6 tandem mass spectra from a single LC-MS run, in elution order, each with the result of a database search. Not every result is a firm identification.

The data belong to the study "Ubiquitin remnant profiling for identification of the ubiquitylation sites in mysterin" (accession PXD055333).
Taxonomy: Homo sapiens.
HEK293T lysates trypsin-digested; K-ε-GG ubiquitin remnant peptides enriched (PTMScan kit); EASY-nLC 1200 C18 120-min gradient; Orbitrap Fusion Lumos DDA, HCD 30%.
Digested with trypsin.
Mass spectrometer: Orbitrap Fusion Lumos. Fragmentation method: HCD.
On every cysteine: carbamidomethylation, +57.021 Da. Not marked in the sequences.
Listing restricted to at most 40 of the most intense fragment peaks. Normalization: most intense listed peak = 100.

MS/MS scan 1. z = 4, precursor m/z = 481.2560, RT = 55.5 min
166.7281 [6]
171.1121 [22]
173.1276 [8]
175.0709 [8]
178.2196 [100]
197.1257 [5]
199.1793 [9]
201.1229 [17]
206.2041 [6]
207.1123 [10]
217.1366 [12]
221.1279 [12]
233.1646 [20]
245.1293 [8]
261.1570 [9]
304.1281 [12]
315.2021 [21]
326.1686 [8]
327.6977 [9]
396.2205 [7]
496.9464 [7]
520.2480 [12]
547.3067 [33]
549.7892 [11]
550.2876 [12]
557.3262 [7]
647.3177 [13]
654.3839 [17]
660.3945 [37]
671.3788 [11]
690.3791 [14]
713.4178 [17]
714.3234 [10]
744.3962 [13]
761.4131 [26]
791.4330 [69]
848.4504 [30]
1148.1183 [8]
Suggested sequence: SSFLFK[GG]GDGSKPLEPAK
Confidence: 0.75
Alternative assignments: SSFLFKGDGSK[GG]PLEPAK (confidence 0.15)
The doubt is over which residue is modified.
Fragment assignments (first sequence): b2 at 175.0709, y2-NH3 at 201.1229, b3-H2O at 304.1281, y3 at 315.2021, y6 2+ at 327.6977, y11 2+ at 549.7892, y11 2+ 13C at 550.2876, y5 at 557.3262, y6 at 654.3839, y13 2+ at 744.3962

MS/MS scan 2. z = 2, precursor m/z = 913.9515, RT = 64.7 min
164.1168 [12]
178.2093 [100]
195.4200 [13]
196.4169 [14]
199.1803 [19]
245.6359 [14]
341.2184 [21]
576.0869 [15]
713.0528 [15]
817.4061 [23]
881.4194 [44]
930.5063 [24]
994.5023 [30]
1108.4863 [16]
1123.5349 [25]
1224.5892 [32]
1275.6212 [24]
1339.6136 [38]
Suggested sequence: LLNFDTELSTK[GG]EM[Oxidation]R
Confidence: 0.90
Alternative assignments: -
Fragment assignments: a2 at 199.1803, b3 at 341.2184, y6 at 881.4194, y7-CH4SO at 930.5063, y7 at 994.5023, y8 at 1123.5349, y9 at 1224.5892, y10-CH4SO at 1275.6212, y10 at 1339.6136

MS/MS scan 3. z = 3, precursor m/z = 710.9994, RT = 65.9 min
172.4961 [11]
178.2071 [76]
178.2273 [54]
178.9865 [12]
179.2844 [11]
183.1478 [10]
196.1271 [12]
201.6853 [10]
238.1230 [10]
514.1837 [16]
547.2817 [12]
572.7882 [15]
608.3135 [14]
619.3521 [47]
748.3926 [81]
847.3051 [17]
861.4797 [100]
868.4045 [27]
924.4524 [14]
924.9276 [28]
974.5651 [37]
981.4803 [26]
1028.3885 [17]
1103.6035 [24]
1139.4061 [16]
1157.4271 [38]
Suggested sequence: TPEDGDYSYEIIEK[GG]TTR
Confidence: 0.90
Alternative assignments: -
Fragment assignments: y4 at 619.3521, y5 at 748.3926, b8-H2O at 847.3051, y6 at 861.4797, y7 at 974.5651, b9 at 1028.3885, y8 at 1103.6035, b10-H2O at 1139.4061, b10 at 1157.4271

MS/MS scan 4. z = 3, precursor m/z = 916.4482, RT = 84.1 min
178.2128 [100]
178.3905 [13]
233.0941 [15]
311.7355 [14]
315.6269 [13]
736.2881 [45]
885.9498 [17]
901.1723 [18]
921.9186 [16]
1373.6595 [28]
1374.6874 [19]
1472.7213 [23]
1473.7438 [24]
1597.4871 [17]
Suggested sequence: [Gln->pyro-Glu]-QFYDQALQQAVVDDDANNAK[GG]AVVK
Confidence: 0.50
Alternative assignments: [Gln->pyro-Glu]-QFYDQALQQAVVDDDANNAKAVVK[GG] (confidence 0.10)
The doubt is over which residue is modified.
Fragment assignments (first sequence): b6 at 736.2881, y16 2+ at 885.9498, y12 at 1373.6595, b12 at 1374.6874, y13 at 1472.7213

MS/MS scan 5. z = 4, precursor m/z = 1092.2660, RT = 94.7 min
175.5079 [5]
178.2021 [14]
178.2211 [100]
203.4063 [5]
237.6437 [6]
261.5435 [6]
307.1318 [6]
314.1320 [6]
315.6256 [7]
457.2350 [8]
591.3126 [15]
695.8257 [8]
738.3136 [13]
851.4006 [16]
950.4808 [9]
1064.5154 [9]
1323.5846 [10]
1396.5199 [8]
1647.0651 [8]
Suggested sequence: NHSEGGGVIVNNTESILMSYDHVELTFNDM[Oxidation]K[GG]NVPEAFK
Confidence: 0.30
Alternative assignments: NHSEGGGVIVNNTESILM[Oxidation]SYDHVELTFNDMK[GG]NVPEAFK (confidence 0.30)
The doubt is over which residue is modified.
Fragment assignments (first sequence): y5 at 591.3126, b14-H2O 2+ at 695.8257, b8 at 738.3136, b9 at 851.4006, b10 at 950.4808, b11 at 1064.5154

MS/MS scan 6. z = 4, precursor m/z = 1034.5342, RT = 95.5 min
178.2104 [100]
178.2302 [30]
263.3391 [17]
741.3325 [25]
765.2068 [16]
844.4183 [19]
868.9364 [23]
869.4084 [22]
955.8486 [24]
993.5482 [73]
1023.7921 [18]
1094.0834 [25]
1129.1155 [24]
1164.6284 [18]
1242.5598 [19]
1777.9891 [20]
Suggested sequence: RCGTLGAQPDGEPAALAAAAAAEPPFYK[GG]DVWQVIVKPR
Confidence: 0.45
Alternative assignments: RCGTLGAQPDGEPAALAAAAAAEPPFYKDVWQVIVK[GG]PR (confidence 0.15)
The doubt is over which residue is modified.
Fragment assignments (first sequence): b15 2+ at 741.3325, b8 at 844.4183, b18 2+ at 868.9364, y15 2+ at 993.5482, y18 2+ at 1129.1155, y19 2+ at 1164.6284, b12 at 1242.5598